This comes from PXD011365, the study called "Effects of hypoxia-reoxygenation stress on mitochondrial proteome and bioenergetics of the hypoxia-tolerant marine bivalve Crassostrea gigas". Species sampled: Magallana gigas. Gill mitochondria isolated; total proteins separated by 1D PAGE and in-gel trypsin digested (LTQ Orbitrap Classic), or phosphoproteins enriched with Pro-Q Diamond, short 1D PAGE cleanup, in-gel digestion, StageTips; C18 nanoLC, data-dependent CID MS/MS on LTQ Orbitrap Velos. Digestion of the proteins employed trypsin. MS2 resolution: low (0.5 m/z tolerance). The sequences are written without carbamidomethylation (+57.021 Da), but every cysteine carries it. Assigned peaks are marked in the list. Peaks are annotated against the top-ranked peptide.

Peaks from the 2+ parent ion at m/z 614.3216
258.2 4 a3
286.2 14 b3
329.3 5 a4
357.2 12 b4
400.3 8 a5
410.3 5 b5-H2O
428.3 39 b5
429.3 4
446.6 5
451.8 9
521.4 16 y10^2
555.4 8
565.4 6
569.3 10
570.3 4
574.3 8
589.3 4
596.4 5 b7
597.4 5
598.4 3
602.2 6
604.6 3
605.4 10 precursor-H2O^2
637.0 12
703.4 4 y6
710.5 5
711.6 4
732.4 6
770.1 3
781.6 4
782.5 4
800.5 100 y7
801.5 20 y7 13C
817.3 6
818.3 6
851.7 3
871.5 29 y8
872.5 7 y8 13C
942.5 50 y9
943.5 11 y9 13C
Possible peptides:
- DAVAAPADAWLK | confident
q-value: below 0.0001
Order taken from the database: D1-A2, D8-K12